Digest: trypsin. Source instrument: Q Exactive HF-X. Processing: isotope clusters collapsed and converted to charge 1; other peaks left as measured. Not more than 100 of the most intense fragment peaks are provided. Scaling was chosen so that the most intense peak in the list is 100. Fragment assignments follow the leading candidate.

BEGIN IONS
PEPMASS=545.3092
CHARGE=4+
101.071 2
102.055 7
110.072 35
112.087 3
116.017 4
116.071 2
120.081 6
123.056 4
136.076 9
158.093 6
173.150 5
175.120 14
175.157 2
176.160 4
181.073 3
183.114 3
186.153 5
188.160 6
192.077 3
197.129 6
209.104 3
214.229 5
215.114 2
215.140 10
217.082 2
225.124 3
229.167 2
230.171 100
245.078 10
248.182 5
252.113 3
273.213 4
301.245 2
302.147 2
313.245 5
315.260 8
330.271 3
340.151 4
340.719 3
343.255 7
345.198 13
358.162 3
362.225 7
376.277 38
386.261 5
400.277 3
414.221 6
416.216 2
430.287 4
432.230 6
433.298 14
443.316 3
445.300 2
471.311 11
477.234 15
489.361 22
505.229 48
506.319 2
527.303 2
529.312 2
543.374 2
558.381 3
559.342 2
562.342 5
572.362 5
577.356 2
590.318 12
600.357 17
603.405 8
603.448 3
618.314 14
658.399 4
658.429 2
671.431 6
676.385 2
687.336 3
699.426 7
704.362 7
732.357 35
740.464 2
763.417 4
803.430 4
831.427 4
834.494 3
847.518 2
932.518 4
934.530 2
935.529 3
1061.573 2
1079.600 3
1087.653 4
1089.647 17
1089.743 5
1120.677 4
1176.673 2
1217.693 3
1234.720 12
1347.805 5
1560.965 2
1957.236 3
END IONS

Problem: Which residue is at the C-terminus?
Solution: K = lysine.

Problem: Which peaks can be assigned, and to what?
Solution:
ion	m/z
y1	376.277
y2	433.298
y3	562.342
y4	676.385
y5	763.417
y6	1120.677
y7	1234.720
y8	1347.805
b1	345.198
b2	505.229
b3	618.314
b4	732.357
b5	831.427
y7-NH3	1217.693
a2	477.234
a3	590.318
a4	704.362
a5	803.430
int. NK[TMT6plex]S	559.342
imm E	102.055
tag ion	230.171

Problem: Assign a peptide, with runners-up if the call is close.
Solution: [TMT6plex]-DC[Carbamidomethyl]LNVLNK[TMT6plex]SNEGK[TMT6plex]
Estimated confidence: 0.99

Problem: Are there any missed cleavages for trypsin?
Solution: 1 left uncut: after K8.

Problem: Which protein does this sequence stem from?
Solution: Prefoldin subunit 5 (PFDN5, Q99471), residues 48 to 60.